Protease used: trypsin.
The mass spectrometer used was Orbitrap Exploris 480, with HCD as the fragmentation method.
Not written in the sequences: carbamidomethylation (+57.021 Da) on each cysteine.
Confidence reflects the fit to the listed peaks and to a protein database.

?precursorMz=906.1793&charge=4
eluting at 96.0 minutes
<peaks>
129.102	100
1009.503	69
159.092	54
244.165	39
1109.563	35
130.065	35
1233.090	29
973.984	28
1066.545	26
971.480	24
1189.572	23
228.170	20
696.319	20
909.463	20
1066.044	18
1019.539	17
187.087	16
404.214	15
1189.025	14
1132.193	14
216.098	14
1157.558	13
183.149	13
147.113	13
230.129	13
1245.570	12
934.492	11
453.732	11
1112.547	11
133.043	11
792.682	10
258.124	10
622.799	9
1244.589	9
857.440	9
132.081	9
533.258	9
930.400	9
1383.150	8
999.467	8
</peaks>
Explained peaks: 147.113 y1; 404.214 y4; 533.258 y5; 696.319 y6; 453.732 y8(2+); 228.170 b2; 857.440 b8; 971.480 b10; 1157.558 b11; 1244.589 b12; 622.799 b12(2+); 129.102 y1-18; 258.124 y5-18(2+); 133.043 Imm-C(cam); 159.092 Imm-W
Putative IDs:
#1 KVPTSNTEGGWSCSLAEYIRHND(-18.01)MPIYEAADK | 0.15
#2 KVPTSNTEGGWSCS(-18.01)LAEYIRHNDMPIYEAADK | 0.10
#3 KVPTSNTEGGWSCSLAE(-18.01)YIRHNDMPIYEAADK | 0.10
The peaks do not settle the modification site.